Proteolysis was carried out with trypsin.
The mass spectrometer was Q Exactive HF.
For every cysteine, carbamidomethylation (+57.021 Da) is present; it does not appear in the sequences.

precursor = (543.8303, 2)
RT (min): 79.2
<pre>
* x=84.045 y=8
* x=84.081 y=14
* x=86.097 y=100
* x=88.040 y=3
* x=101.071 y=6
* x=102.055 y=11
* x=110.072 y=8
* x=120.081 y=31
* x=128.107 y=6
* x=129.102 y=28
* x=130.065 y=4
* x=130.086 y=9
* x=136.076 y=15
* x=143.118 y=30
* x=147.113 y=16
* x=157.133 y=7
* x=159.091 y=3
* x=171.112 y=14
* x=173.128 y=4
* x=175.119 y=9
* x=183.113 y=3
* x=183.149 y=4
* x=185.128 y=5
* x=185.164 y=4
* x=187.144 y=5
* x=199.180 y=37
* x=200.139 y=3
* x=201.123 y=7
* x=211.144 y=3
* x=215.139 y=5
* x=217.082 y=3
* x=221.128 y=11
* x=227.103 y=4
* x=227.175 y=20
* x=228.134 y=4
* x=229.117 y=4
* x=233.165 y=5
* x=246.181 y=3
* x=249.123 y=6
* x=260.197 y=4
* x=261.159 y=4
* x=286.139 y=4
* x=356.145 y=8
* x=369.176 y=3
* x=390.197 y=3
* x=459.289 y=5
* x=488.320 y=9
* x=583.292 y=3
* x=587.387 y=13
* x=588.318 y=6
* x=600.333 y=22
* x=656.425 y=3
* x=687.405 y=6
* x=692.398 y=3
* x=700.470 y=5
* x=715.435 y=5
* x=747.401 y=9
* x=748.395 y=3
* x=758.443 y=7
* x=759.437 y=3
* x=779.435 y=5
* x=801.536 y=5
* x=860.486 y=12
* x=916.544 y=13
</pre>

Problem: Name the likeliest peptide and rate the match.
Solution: AVDTLVSLLR - 95%

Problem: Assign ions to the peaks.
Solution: 86.097: L/I immonium; 88.040: D immonium; 143.118: a2; 171.112: b2; 175.119: y1; 286.139: b3; 369.176: b4-H2O; 488.320: y4; 587.387: y5; 700.470: y6; 916.544: y8

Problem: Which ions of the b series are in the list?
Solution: b2 and b3.

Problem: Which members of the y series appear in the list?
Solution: y1, y4, y5, y6 and y8.

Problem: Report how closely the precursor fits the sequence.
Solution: m/z (calc) = 543.8295; error = +1.5 ppm.